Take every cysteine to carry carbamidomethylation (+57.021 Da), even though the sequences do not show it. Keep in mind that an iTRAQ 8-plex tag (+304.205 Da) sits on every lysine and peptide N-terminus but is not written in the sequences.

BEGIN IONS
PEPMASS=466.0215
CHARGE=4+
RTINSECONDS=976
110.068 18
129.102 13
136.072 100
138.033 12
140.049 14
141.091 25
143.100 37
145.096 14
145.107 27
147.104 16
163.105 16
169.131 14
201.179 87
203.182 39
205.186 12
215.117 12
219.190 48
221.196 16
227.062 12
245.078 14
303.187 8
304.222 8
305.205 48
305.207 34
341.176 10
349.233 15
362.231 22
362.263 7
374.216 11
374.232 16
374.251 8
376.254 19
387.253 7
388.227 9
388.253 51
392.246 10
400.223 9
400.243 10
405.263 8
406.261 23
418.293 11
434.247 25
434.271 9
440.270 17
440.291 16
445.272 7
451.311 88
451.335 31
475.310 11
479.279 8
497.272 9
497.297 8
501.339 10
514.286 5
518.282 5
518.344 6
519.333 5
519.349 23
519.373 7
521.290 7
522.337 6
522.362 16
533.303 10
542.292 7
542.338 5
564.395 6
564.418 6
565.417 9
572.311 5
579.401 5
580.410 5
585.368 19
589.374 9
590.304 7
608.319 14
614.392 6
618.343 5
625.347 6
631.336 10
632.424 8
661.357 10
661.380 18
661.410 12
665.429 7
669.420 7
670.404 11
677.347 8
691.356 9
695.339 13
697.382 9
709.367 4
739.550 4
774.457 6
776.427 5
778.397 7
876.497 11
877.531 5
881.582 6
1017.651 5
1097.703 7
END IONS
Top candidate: SSESVTTPVFAK
Certainty: highly likely
Modified residues: only the fixed ones
Calculated mass: 1860.0454 Da
Error: +6.2 ppm
Matched intensity: 11%
Cleavages seen: 7 of 11
From protein: Peptidase A1 domain-containing protein (Ahy_B06g083475, A0A444YPT7)
Species: Arachis hypogaea
Fragment annotation:
mz,ion
392.246,b1+
451.311,y1+
479.279,b2+
522.362,y2+
590.304,b3-H2O+
608.319,b3+
669.420,y3+
677.347,b4-H2O+
695.339,b4+

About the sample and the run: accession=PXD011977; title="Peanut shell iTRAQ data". The sample is from Arachis hypogaea. Sample conditions: run type: fraction series; material: shell; extract: high-pH reversed-phase peptide fraction; itraq channels: mixed treatment conditions. The digesting enzyme was trypsin. The mass spectrometer was TripleTOF 5600.